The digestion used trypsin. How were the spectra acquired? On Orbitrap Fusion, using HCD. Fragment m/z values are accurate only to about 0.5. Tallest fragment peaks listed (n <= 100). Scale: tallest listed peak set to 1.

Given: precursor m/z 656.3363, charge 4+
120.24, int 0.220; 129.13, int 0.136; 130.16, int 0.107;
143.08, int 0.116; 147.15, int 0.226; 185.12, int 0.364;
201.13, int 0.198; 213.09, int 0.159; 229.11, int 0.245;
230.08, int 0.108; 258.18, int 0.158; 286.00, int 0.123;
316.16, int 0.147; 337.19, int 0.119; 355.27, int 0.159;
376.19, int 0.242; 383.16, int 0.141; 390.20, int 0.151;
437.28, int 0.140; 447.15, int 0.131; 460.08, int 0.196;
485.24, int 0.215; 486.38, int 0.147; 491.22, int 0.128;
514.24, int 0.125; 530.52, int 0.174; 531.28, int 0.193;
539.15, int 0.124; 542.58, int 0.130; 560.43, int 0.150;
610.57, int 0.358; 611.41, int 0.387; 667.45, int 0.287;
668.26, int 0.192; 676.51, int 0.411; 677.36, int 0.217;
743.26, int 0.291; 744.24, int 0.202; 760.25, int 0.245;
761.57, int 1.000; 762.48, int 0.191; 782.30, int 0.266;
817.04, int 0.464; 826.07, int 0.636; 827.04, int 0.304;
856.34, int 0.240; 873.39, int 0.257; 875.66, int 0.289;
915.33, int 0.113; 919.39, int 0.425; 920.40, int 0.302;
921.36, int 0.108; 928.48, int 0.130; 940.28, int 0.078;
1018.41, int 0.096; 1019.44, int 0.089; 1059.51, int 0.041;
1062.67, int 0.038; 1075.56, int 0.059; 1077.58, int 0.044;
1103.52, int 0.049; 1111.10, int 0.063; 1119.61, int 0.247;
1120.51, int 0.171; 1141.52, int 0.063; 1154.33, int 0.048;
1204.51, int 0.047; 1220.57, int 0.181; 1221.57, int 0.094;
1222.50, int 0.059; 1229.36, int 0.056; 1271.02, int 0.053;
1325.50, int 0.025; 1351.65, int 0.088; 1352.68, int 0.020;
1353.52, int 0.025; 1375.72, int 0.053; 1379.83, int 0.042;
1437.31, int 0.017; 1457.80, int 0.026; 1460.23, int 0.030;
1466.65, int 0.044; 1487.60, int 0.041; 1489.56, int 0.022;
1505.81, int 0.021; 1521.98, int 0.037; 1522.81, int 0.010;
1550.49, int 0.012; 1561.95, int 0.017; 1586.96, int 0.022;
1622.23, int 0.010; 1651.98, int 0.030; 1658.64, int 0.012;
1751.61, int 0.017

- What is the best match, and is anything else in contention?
  VINDNFGIVEGLMTTVHAYTATQK
Conf.: near certain

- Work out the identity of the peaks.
  120.24 is Imm-F | 129.13 is y1-H2O | 147.15 is y1 | 185.12 is a2 | 213.09 is b2 | 258.18 is y2-NH3 | 376.19 is y3 | 437.28 is b8^2 | 447.15 is y4 | 531.28 is y5-NH3 | 539.15 is b5-NH3 | 560.43 is y10^2 | 667.45 is y12-H2O^2 | 676.51 is y12^2 | 743.26 is b7-NH3 or b14-H2O^2 | 760.25 is b7 | 761.57 is y14^2 | 782.30 is y7 | 817.04 is y15-H2O^2 | 826.07 is y15^2 | 856.34 is b8-NH3 | 873.39 is b8 | 875.66 is y16^2 | 919.39 is y8 | 920.40 is y8+i | 1018.41 is y9 | 1119.61 is y10 | 1120.51 is y10+i | 1141.52 is b11-NH3 | 1220.57 is y11 | 1221.57 is y11+i | 1351.65 is y12 | 1352.68 is y12+i

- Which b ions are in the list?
  b2, b7 and b8.

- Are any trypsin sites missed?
  There are none.

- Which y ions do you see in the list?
  y1, y3, y4, y7, y8, y9, y10, y11, y12, y14, y15 and y16.